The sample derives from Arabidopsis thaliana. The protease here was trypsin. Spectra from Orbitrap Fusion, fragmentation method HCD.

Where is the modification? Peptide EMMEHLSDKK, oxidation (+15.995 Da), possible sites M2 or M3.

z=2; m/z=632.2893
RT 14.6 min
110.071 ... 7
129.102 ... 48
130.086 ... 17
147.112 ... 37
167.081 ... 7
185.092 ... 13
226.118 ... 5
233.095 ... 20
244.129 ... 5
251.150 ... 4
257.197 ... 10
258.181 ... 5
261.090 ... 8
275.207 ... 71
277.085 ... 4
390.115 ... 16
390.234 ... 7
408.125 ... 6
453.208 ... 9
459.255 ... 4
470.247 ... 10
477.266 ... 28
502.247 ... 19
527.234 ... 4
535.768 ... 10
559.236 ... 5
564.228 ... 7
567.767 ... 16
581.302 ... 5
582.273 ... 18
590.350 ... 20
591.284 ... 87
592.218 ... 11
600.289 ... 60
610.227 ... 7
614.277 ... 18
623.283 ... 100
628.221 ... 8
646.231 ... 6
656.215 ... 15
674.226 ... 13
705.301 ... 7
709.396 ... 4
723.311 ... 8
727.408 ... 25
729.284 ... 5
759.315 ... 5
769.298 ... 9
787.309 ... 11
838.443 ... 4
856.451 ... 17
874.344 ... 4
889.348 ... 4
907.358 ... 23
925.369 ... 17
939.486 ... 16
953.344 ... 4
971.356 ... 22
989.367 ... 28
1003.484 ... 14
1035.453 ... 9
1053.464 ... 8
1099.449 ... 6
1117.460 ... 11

Site assignment: M3 (EMM[Oxidation]EHLSDKK). Checked against b2 at 261.090, y8^2 at 502.247 and y8 at 1003.484: M3 fits, no fit for M2.

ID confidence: 99%
Annotated peaks: 623.283 [precursor-H2O^2], 275.207 [y2], 600.289 [precursor-CH4SO^2], 129.102 [y1-H2O], 147.112 [y1], 477.266 [y4], 989.367 [b8], 727.408 [y6], 971.356 [b8-H2O], 233.095 [a2], 590.350 [y5], 502.247 [y8^2], 925.369 [b8-CH4SO], 130.086 [y1-NH3], 856.451 [y7], 567.767 [y9^2], 390.115 [b3-H2O], 939.486 [y8-CH4SO], 656.215 [b5-H2O], 1003.484 [y8], 674.226 [b5], 787.309 [b6], 1117.460 [b9], 257.197 [y2-H2O], 470.247 [y8-CH4SO^2], 535.768 [y9-CH4SO^2], 453.208 [int. HLSD], 769.298 [b6-H2O], 723.311 [b6-CH4SO], 1053.464 [b9-CH4SO], 261.090 [b2], 610.227 [b5-CH4SO], 390.234 [y3], 110.071 [immonium H], 646.231 [a5], 1099.449 [b9-H2O], 408.125 [b3], 244.129 [int. DK], 258.181 [y2-NH3], 559.236 [b9^2], 759.315 [a6], 277.085 [int. M[Oxidation]E], 838.443 [y7-H2O], 459.255 [y4-H2O], 251.150 [int. HL], 874.344 [b7], 709.396 [y6-H2O]